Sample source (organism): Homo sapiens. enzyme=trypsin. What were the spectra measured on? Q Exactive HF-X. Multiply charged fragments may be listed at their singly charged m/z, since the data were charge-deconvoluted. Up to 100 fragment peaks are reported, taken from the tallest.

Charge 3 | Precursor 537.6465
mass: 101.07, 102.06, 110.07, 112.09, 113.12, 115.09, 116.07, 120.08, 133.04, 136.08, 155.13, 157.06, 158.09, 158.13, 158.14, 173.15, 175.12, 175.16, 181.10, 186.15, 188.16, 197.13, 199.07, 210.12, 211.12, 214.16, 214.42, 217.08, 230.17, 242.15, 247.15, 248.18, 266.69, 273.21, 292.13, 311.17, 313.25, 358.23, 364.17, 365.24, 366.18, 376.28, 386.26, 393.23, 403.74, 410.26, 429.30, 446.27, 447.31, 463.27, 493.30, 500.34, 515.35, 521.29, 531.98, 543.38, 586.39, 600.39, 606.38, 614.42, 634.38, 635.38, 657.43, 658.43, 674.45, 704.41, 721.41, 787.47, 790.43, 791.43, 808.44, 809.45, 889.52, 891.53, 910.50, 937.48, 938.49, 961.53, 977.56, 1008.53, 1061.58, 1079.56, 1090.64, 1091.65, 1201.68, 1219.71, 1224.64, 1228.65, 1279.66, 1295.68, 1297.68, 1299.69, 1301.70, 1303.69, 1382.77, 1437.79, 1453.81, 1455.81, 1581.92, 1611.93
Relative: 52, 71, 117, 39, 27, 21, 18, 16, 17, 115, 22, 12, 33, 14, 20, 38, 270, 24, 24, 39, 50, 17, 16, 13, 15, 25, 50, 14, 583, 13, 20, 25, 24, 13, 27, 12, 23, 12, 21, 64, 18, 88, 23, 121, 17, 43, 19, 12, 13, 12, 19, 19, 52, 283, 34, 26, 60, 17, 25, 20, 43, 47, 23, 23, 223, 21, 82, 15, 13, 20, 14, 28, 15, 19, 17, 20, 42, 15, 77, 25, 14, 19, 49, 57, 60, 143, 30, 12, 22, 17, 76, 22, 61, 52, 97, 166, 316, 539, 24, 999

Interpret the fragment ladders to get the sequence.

Precursor at m/z 537.6465 and 3+, hence neutral mass 1609.918 Da.

y ladder as read from the C-terminus, with water plus a proton (19.018) as the base:
y1 175.12: +156.10 = R
y 674.45: +499.33 = a gap, left open
y 977.56: +303.11 = a gap, left open
y 1090.64: +113.08 = L/I
Gap between the last y ion and the whole peptide (MH+): 520.28 = a gap that could be Q + Y, after taking off the terminal +229.16

Beginning at a proton (1.007), read the b ions from the N-terminus:
b1 393.23: +392.22 = Y with the terminal +229.16
b2 521.29: +128.06 = Q
b3 634.38: +113.09 = L/I
b4 721.41: +87.03 = S
b5 808.44: +87.03 = S
b6 937.48: +129.04 = E
b7 1008.53: +71.05 = A
b8 1079.56: +71.03 = A
Final b -> MH+ less water: 513.35 = a gap that could be K(+229.16) + R

From b 1079.56, y 175.12 and the neutral mass: 357.25 = K(+229.16)

[+229.1629]-YQLSSEAAK[+229.1629]R matches; calculated mass 1609.919 Da. The ladders do not distinguish L from I.

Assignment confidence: high
Peak assignments: 230.17 [intact tag]; 521.29 [b2+]; 175.12 [y1+]; 674.45 [y4+]; 393.23 [b1+]; 136.08 [imm. Y]; 721.41 [b4+]; 977.56 [y7+]; 102.06 [imm. E]; 365.24 [a1+]; 1201.68 [y9-NH3+]; 586.39 [y3-NH3+]; 1091.65 [y8+ isotope]; 101.07 [imm. Q]; 515.35 [y2-NH3+]; 1090.64 [y8+]; 634.38 [b3+]; 112.09 [imm. R-NH3]; 158.09 [y1-NH3+]; 1008.53 [b7+]; 606.38 [a3+]; 266.69 [y2++]; 657.43 [y4-NH3+]; 937.48 [b6+]; 1079.56 [b8+]; 500.34 [internal AAK[+229.1629]]; 493.30 [a2+]; 808.44 [b5+]; 790.43 [b5-H2O+]